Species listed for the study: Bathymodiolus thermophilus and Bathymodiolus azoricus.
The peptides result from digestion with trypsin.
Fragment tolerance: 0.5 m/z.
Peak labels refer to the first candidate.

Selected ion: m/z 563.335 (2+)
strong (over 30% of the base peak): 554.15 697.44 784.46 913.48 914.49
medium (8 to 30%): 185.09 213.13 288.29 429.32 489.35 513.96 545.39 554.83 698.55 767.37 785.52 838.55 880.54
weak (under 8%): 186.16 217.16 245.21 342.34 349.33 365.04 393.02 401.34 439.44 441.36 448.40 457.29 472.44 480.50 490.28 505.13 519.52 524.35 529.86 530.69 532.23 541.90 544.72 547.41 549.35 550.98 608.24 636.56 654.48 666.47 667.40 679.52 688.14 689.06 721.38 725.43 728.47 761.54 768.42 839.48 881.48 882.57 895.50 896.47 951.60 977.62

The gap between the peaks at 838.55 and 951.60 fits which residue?
Difference 113.05, in line with leucine or isoleucine (L/I) (residue mass 113.08).

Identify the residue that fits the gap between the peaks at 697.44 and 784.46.
It works out to 87.02, which fits serine (S) (residue mass 87.03).

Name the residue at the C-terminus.
Arginine, symbol R.

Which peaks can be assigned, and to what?
288.29 -> y2, 472.44 -> y4, 697.44 -> y6, 349.33 -> y6 2+, 784.46 -> y7, 913.48 -> y8, 457.29 -> y8 2+, 513.96 -> y9 2+, 213.13 -> b2, 342.34 -> b3, 429.32 -> b4, 654.48 -> b6, 725.43 -> b7, 838.55 -> b8, 951.60 -> b9, 767.37 -> y7-NH3, 895.50 -> y8-H2O, 185.09 -> a2, 554.15 -> precursor-H2O 2+, 698.55 -> y6 isotope, 768.42 -> y7-NH3 isotope, 785.52 -> y7 isotope, 839.48 -> b8 isotope, 914.49 -> y8 isotope

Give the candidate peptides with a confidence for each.
VIESPQAIIR (prob. 99%)